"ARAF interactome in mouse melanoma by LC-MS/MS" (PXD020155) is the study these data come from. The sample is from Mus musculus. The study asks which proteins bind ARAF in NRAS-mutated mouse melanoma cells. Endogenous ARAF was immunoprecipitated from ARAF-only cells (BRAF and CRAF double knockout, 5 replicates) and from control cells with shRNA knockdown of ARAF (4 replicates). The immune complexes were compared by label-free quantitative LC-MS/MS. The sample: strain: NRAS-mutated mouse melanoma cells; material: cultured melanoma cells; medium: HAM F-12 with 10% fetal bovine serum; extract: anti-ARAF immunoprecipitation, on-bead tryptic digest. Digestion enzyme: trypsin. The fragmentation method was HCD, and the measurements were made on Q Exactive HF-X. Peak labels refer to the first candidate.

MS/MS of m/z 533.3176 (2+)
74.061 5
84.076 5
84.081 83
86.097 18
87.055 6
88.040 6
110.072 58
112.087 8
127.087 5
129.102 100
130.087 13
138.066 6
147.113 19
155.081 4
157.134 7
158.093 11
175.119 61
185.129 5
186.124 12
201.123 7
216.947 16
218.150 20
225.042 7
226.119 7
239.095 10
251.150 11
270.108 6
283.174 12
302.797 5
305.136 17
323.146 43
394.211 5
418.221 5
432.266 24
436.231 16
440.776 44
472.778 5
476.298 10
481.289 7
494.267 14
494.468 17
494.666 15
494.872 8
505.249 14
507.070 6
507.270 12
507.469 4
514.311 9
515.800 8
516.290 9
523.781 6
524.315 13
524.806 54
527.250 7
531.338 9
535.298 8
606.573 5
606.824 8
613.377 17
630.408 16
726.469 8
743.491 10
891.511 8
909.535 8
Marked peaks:
* 175.119 = y1
* 531.338 = y4
* 630.408 = y5
* 743.491 = y6
* 440.776 = y7^2+
* 476.298 = y8^2+
* 323.146 = b3
* 436.231 = b4
* 535.298 = b5
* 891.511 = b8
* 514.311 = y4-NH3
* 613.377 = y5-NH3
* 726.469 = y6-NH3
* 432.266 = y7-NH3^2+
* 305.136 = b3-H2O
* 418.221 = b4-H2O
* 87.055 = a1
* 158.093 = a2
* 524.315 = precursor-H2O^2+
* 524.806 = precursor-NH3^2+
* 201.123 = internal SL
* 251.150 = internal HL
* 86.097 = imm L/I
* 110.072 = imm H
* 112.087 = imm R-NH3
Best hit: NAHLVSLRR (prob. 99%)
Modifications: none
Theoretical neutral mass: 1064.6203 Da
Precursor error: +0.3 ppm
Matched intensity: 49%
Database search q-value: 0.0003
Source protein: 2-oxoglutarate dehydrogenase-like, mitochondrial (Ogdhl, E9Q7L0)
Species: Mus musculus
Measured neutral mass: 1064.621 Da